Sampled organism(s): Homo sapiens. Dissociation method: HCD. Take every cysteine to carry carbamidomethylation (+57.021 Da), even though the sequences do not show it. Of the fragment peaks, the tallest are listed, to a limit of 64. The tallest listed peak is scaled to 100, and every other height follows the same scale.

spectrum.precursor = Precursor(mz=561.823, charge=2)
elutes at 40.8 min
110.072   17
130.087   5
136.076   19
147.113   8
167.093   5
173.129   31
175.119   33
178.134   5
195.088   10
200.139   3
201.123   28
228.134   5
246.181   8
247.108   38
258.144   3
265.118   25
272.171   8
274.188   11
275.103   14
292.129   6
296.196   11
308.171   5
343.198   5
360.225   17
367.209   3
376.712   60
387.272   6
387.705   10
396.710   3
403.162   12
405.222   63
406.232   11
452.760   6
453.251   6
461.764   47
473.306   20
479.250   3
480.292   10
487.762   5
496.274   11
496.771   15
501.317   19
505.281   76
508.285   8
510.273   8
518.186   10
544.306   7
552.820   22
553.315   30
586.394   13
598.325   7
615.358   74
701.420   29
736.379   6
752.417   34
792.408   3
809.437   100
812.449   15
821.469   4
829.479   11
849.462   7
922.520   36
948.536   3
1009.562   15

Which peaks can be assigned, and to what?
175.119	y1 +R
274.188	y2 +V
387.272	y3 +I
501.317	y4 +N
615.358	y5 +N
752.417	y6 +H
376.712	y6 2+
809.437	y7 +G
405.222	y7 2+
922.520	y8 +L
461.764	y8 2+
1009.562	y9 +S
505.281	y9 2+
201.123	b2 +LS
508.285	b5 +LGH
736.379	b7 +NN
849.462	b8 +I
598.325	y5-NH3
792.408	y7-NH3
396.710	y7-NH3 2+
453.251	y8-NH3 2+
496.274	y9-H2O 2+
496.771	y9-NH3 2+
296.196	b3-H2O
173.129	a2
480.292	a5
821.469	a8
552.820	precursor-H2O 2+
553.315	precursor-NH3 2+
167.093	internal GH-CO
195.088	internal GH
200.139	internal NI-CO
228.134	internal NI
258.144	internal SLG
308.171	internal LGH
110.072	immonium H

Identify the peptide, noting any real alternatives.
LSLGHNNIVR
How sure: 99%
Lower-ranked matches: none close

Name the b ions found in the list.
b2, b5, b7 and b8.

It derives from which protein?
Cleavage stimulation factor subunit 1 (CSTF1, Q05048), residues 392 to 401.